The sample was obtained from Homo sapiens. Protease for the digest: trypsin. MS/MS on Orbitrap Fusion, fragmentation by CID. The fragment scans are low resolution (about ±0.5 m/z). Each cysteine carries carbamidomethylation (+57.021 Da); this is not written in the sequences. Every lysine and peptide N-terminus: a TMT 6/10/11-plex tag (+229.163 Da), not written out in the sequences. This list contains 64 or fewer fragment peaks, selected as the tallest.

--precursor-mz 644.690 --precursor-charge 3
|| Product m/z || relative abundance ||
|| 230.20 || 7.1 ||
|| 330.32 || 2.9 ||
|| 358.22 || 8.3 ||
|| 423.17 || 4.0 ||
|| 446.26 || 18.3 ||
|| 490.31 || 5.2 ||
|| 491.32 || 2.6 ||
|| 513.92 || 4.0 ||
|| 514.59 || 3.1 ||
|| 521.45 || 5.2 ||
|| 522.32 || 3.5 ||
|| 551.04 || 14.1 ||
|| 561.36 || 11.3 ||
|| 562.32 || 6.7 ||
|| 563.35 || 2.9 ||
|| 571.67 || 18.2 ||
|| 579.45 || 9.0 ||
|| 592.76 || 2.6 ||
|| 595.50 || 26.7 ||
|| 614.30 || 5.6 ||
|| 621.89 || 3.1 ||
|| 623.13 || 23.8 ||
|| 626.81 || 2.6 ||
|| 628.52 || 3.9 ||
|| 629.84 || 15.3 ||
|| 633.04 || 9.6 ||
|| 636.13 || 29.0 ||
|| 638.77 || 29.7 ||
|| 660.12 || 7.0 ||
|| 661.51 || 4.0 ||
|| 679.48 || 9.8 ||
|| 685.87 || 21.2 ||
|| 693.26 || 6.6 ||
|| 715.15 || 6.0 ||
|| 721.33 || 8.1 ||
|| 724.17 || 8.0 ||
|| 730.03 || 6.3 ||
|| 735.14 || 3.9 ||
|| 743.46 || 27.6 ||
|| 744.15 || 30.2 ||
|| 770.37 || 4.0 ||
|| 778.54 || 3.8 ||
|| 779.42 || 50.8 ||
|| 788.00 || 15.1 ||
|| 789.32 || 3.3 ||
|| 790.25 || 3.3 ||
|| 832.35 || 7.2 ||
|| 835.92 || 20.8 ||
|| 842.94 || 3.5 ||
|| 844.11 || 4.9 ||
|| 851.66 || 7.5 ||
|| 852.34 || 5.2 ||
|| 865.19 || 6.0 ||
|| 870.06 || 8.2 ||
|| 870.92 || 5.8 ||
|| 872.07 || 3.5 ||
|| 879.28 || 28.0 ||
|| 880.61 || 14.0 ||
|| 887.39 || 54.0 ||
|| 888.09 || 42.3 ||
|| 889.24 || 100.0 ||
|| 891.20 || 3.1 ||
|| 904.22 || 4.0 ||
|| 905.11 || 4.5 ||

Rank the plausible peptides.
QQQEKGEAEALSR (high)

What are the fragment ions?
779.42 is b_10++, 744.15 is b_9++, 638.77 is prec-H2O+++, 879.28 is b_12++, 743.46 is b_4, 595.50 is y_9++, 835.92 is b_11++, 446.26 is y_4, 788.00 is y_12++, 551.04 is b_5++, 679.48 is b_8++, 579.45 is b_6++, 358.22 is b_1, 724.17 is y_11++, 832.35 is y_8, 614.30 is b_3, 330.32 is a_1

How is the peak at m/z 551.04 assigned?
m/z 551.04 is due to b_5++, that is, the first 5 residues (QQQEK), charge 2+.